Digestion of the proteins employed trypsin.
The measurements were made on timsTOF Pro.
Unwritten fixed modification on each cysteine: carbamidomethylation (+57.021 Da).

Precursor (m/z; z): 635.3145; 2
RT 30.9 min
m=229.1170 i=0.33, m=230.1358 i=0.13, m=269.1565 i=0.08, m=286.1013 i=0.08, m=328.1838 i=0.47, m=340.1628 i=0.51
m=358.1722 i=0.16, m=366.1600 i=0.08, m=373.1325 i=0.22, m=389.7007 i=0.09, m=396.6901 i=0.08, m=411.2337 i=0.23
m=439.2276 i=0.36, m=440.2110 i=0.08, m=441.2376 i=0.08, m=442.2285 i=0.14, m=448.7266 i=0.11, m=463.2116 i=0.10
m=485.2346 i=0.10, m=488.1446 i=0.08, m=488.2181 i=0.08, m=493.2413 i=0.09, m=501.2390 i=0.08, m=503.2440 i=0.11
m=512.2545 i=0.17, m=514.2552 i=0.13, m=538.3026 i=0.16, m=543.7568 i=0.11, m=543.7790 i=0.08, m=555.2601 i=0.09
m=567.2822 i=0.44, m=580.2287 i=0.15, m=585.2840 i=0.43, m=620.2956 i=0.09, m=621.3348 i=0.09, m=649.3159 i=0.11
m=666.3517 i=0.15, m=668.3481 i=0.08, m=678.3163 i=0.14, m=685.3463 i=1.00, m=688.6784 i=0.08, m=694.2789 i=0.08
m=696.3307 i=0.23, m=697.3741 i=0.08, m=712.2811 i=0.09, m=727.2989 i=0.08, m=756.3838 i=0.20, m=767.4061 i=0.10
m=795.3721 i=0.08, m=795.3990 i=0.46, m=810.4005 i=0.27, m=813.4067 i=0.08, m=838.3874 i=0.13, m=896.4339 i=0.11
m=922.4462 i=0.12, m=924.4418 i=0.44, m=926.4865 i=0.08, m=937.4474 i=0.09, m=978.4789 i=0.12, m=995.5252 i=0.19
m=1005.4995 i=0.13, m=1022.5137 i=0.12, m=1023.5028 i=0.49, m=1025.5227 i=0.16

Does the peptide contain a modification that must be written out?
None.

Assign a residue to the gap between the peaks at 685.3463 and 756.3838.
The gap comes to 71.0375. The residue that fits is alanine (A), residue mass 71.0371.

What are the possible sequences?
DLVEGAPQNVVE (0.99)

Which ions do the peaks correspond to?
mz,ion
685.3463,y6+
756.3838,y7+
813.4067,y8+
229.1170,b2+
328.1838,b3+
585.2840,b6+
810.4005,b8+
924.4418,b9+
1023.5028,b10+
442.2285,y4-H2O+
795.3990,y8-H2O+
1005.4995,b10-H2O+
439.2276,internal-PQNV